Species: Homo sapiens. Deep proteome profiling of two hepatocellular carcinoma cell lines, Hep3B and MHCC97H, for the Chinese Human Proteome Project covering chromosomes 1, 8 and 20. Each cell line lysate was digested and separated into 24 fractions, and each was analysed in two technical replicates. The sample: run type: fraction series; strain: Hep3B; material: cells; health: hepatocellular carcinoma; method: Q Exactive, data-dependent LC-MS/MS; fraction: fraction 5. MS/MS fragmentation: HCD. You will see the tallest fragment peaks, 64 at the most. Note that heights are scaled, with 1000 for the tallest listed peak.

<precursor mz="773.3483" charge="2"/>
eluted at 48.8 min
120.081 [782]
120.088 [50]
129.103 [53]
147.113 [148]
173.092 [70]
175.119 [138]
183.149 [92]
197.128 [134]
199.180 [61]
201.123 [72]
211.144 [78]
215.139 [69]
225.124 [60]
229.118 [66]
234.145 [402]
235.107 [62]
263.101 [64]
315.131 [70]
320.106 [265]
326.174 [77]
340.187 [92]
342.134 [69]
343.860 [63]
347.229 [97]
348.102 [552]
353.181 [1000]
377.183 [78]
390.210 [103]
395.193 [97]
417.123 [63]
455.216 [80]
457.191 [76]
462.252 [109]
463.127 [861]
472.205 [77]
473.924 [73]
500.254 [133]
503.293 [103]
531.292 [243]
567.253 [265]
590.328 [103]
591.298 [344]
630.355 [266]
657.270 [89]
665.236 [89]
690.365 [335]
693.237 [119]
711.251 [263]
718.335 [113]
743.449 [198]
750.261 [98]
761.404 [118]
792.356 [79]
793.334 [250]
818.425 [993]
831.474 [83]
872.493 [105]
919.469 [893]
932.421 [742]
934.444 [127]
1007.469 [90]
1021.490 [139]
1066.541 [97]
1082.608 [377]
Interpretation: C(cam)GFDFTGAVEDISK
Est. probability: 0.99
Chemical formula: C67H100N16O24S
Calculated monoisotopic mass: 1544.6817 Da
Matched intensity: 34%
Bonds covered: 10 of 13
Measured neutral mass: 1544.682 Da
Fragment matches: 147.113 y1, 234.145 y2, 347.229 y3, 462.252 y4, 591.298 y5, 690.365 y6, 761.404 y7, 818.425 y8, 919.469 y9, 1066.541 y10, 129.103 y1-H2O, 377.183 FTGA internal, 120.081 imm F